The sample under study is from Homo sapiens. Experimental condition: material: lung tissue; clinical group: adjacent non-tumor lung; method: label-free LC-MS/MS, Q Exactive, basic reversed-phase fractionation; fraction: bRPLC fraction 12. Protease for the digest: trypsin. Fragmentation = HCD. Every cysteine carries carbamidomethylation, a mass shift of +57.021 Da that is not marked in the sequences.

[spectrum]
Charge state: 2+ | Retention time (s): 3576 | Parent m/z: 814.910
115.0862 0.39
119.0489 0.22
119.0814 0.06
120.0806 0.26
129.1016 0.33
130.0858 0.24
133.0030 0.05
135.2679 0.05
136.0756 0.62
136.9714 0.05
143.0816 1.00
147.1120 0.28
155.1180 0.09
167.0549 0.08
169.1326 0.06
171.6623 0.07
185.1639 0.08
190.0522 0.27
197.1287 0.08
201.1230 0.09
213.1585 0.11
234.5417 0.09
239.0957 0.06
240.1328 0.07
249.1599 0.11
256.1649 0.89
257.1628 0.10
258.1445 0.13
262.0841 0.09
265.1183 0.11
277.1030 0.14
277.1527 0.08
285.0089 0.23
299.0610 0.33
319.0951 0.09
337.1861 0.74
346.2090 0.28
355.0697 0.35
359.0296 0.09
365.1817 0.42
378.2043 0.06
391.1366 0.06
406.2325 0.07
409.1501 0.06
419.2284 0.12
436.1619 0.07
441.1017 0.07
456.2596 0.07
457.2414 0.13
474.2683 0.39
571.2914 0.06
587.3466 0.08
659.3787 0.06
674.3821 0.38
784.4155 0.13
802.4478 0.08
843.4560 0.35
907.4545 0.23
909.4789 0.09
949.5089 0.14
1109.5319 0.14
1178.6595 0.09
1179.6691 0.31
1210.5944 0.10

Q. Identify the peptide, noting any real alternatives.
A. [Carbamyl]-VLYTCFQSIQAQK (secure)

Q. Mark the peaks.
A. a1 (115.0862), Imm-F (120.0806), y1-H2O (129.1016), y1-NH3 (130.0858), Imm-Y (136.0756), b1 (143.0816), y1 (147.1120), int(SI) (201.1230), int(LY-CO) (249.1599), b2 (256.1649), y2-H2O (257.1628), y2-NH3 (258.1445), int(TC) (262.0841), int(YT) (265.1183), int(LY) (277.1527), y3 (346.2090), int(LYT) (378.2043), int(TCF) (409.1501), b3 (419.2284), int(CFQ) (436.1619), y4-H2O (456.2596), y4-NH3 (457.2414), y4 (474.2683), y5 (587.3466), y6 (674.3821), y7 (802.4478), y8 (949.5089), y9 (1109.5319), y10 (1210.5944)

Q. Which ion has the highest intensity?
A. The signal at m/z 143.0816 is annotated b1: the first residue (V), charge 1+.

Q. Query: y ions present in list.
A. y1, y3, y4, y5, y6, y7, y8, y9 and y10.

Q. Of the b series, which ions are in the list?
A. b1, b2 and b3.

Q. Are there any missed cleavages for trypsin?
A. None present.